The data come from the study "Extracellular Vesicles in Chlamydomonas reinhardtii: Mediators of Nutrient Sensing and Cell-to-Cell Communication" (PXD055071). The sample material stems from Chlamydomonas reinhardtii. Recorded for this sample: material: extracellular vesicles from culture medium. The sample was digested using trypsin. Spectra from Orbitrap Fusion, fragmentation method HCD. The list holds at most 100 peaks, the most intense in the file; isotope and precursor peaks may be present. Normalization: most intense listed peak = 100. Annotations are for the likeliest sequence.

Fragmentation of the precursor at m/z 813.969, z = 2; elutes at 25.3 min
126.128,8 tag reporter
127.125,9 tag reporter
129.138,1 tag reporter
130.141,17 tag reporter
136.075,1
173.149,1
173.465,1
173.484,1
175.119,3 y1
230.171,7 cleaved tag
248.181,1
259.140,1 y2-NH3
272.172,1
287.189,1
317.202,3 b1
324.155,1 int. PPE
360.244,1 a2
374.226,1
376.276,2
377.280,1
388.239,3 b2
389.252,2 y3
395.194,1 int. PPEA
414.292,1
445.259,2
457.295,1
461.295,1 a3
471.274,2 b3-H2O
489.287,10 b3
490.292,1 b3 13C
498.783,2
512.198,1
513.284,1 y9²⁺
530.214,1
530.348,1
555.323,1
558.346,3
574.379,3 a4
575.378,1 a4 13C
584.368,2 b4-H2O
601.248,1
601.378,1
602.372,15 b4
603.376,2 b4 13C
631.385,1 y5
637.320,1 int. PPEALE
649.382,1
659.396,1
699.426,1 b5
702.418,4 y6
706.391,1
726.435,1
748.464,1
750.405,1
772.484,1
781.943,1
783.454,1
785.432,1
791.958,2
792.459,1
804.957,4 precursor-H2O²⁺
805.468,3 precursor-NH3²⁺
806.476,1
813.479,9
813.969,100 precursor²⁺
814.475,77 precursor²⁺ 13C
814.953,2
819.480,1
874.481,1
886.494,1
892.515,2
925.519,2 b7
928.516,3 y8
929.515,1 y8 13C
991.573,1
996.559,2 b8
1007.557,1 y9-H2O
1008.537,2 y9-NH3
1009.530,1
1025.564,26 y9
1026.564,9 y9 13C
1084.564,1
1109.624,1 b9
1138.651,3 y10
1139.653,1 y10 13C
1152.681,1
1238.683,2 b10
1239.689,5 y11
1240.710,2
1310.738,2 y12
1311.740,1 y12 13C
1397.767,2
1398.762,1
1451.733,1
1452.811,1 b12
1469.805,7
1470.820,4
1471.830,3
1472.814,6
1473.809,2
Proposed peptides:
1. [+229.1629]-SATLPPEALEITR (secure)
Monoisotopic mass: 1625.9191 Da
Intensity explained: 81%
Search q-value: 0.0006
Protein: RNA helicase (CHLRE_06g298650v5, A0A2K3DQS2)
Protein positions: 271-283
Protein's organism: Chlamydomonas reinhardtii
Termini: one end was not made by the enzyme
Residues the ladder does not order: P6-E7, I11-T12